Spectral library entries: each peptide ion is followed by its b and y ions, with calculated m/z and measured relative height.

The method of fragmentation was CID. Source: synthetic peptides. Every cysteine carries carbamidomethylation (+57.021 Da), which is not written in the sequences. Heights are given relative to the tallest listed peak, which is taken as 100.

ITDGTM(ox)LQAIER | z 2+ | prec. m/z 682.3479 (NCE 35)
1250.604 = 7 y11
1189.577 = 20 b11
1149.557 = 68 y10
1060.534 = 32 b10
1034.530 = 46 y9
977.508 = 21 y8
947.450 = 23 b9
876.461 = 94 y7
876.413 = 94 b8
748.355 = 20 b7
729.425 = 60 y6
635.271 = 17 b6
625.806 = 90 y11++
616.341 = 89 y5
575.282 = 77 y10++
517.769 = 5 y9++
489.258 = 28 y8++
488.283 = 100 y4
488.235 = 100 b5
438.734 = 7 y7++
417.246 = 38 y3
387.187 = 3 b4
365.216 = 1 y6++
330.166 = 7 b3
304.162 = 48 y2
215.139 = 8 b2

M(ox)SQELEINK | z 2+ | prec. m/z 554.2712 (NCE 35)
961.430 = 33 b8
960.500 = 24 y8
873.468 = 76 y7
847.387 = 59 b7
745.409 = 99 y6
734.303 = 55 b6
616.366 = 79 y5
605.260 = 39 b5
503.282 = 100 y4
492.176 = 41 b4
437.237 = 18 y7++
374.240 = 82 y3
373.208 = 9 y6++
363.133 = 31 b3
261.156 = 64 y2
252.145 = 3 y4++
235.075 = 30 b2

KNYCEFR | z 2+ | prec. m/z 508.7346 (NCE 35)
888.367 = 100 y6
842.350 = 6 b6
774.324 = 42 y5
695.282 = 30 b5
611.261 = 18 y4
566.239 = 1 b4
451.230 = 9 y3
444.687 = 6 y6++
406.208 = 3 b3
387.666 = 2 y5++
348.145 = 1 b5++
322.187 = 60 y2
243.145 = 9 b2
175.119 = 5 y1

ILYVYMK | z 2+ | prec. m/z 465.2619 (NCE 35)
816.432 = 7 y6
783.411 = 1 b6
703.348 = 100 y5
652.370 = 1 b5
540.285 = 7 y4
489.307 = 1 b4
441.217 = 4 y3
390.239 = 3 b3
352.178 = 2 y5++
278.153 = 1 y2
270.646 = 1 y4++
227.175 = 26 b2
147.113 = 1 y1

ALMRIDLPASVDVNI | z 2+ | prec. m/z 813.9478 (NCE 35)
1442.767 = 1 y13
1381.751 = 37 b13
1311.727 = 2 y12
1282.682 = 16 b12
1167.655 = 75 b11
1155.626 = 3 y11
1068.587 = 18 b10
1042.542 = 4 y10
981.555 = 23 b9
927.515 = 12 y9
910.518 = 3 b8
813.465 = 1 b7
778.429 = 9 y14++
748.401 = 48 b14++
721.887 = 5 y13++
717.378 = 3 y7
700.381 = 100 b6
691.379 = 42 b13++
656.367 = 5 y12++
646.341 = 9 y6
641.845 = 36 b12++
585.354 = 11 b5
584.331 = 6 b11++
559.309 = 7 y5
534.797 = 3 b10++
491.281 = 1 b9++
472.270 = 6 b4
460.240 = 16 y4
407.236 = 1 b7++
345.213 = 3 y3
316.169 = 2 b3
246.145 = 7 y2

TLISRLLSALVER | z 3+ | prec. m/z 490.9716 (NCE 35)
1068.678 = 1 b10
955.594 = 2 b9
900.551 = 1 y8
884.556 = 1 b8
797.524 = 2 b7
787.467 = 1 y7
685.430 = 2 y12++
684.440 = 3 b6
674.383 = 9 y6
648.898 = 1 b12++
628.888 = 100 y11++
587.351 = 3 y5
584.377 = 3 b11++
572.346 = 13 y10++
571.356 = 1 b5
534.842 = 6 b10++
528.830 = 1 y9++
516.314 = 6 y4
478.300 = 5 b9++
450.779 = 1 y8++
442.782 = 2 b8++
415.255 = 1 b4
403.230 = 9 y3
399.266 = 5 b7++
394.237 = 1 y7++
342.724 = 2 b6++
337.695 = 2 y6++
328.223 = 11 b3
304.162 = 2 y2
294.179 = 1 y5++
286.182 = 1 b5++
258.661 = 1 y4++
215.139 = 11 b2
202.119 = 1 y3++
175.119 = 1 y1

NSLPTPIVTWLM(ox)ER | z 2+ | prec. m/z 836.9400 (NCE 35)
1558.830 = 2 y13
1498.761 = 7 b13
1471.798 = 1 y12
1369.718 = 4 b12
1358.714 = 98 y11
1261.661 = 6 y10
1222.683 = 3 b11
1160.613 = 39 y9
1109.599 = 12 b10
950.476 = 16 y7
923.520 = 15 b9
851.408 = 24 y6
822.472 = 86 b8
779.919 = 19 y13++
750.360 = 6 y5
723.404 = 14 b7
679.860 = 100 y11++
631.334 = 9 y10++
610.320 = 4 b6
580.810 = 10 y9++
564.281 = 6 y4
532.284 = 1 y8++
513.267 = 13 b5
475.742 = 1 y7++
451.197 = 4 y3
315.166 = 29 b3
304.162 = 2 y2

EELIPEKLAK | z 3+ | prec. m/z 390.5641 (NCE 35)
911.592 = 1 y8
798.508 = 1 y7
711.356 = 1 b6
685.424 = 1 y6
588.372 = 1 y5
582.313 = 1 b5
512.290 = 1 b9++
485.261 = 1 b4
459.329 = 1 y4
456.300 = 8 y8++
420.229 = 1 b7++
399.758 = 15 y7++
372.177 = 6 b3
343.216 = 100 y6++
331.234 = 1 y3
294.689 = 1 y5++
259.092 = 1 b2
230.168 = 1 y4++
218.150 = 1 y2
166.121 = 1 y3++
147.113 = 1 y1